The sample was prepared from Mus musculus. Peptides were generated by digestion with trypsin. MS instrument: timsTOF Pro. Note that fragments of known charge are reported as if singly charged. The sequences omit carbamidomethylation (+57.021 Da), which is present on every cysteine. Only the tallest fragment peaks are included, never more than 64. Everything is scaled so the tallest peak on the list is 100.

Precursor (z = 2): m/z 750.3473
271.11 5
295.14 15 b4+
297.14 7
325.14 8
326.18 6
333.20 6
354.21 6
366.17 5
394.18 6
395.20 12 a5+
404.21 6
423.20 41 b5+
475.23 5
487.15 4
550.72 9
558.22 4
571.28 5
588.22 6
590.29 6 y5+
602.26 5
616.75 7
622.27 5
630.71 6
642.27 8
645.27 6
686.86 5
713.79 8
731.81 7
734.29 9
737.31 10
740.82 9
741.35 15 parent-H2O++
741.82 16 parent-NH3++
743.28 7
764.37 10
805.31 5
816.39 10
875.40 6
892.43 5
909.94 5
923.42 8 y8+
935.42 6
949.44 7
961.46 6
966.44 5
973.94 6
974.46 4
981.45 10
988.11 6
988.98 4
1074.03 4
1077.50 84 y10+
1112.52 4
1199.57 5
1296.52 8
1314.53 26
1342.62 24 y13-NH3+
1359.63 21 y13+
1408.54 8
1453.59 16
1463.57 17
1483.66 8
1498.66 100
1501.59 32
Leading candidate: [Delta:H(2)C(2)]-GGPGQPGFEGEQGTR
Confidence in the match: 40%
Alternatives: none of these [60%]
Precursor neutral mass: 1498.680 Da